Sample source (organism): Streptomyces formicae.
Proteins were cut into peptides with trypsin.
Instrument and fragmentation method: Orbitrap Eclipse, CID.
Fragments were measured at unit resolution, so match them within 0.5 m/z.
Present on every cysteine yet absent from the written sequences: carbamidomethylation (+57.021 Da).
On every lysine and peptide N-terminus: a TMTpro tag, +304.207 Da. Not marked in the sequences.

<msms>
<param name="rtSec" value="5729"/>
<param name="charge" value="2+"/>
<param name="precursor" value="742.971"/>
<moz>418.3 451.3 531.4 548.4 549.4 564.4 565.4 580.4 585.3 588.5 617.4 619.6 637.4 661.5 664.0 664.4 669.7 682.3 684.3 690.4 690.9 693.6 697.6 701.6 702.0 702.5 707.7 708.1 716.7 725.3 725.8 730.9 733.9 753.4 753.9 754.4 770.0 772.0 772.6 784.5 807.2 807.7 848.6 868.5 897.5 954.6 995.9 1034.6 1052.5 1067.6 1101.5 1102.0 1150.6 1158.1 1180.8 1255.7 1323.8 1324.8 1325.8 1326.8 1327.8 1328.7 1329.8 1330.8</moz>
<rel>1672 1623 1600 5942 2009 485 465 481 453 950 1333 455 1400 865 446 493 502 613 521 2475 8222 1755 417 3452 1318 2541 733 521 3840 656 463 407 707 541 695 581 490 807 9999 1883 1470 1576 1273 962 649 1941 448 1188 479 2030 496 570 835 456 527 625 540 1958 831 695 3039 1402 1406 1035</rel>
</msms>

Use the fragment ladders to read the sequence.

The neutral mass calculated from the precursor m/z 742.971 and charge 2+ is 1483.927 Da.

With water plus a proton (19.018) as the starting point, the y ladder from the C-terminus reads:
y1 451.3: +432.3 = K(+304.21)
y2 580.4: +129.1 = E
y3 637.4: +57.0 = G
y4 784.5: +147.1 = F
y5 897.5: +113.0 = L/I
y6 954.6: +57.1 = G
y7 1067.6: +113.0 = L/I
What remains between the final y ion and the whole peptide (MH+)? 417.3 = L/I with the terminal +304.21

b series, reading in from the N-terminus, initial value a proton (1.007):
b1 418.3: +417.3 = L/I with the terminal +304.21
b2 531.4: +113.1 = L/I
b3 588.5: +57.1 = G
b4 701.6: +113.1 = L/I
b5 848.6: +147.0 = F
b 1034.6: +186.0 = a gap, perhaps W, or A + D, or E + G, or S + V
What is left from the last b ion to MH+ less water: 432.3 = K(+304.21)

With a calculated mass of 1483.926 Da, LLGLFGEK is the matched peptide. Note that the steps do not separate L from I.

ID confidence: 99%
Identified fragments:
418.3: b1+
451.3: y1+
531.4: b2+
580.4: y2+
588.5: b3+
637.4: y3+
701.6: b4+
784.5: y4+
848.6: b5+
897.5: y5+
954.6: y6+
1034.6: b7+
1067.6: y7+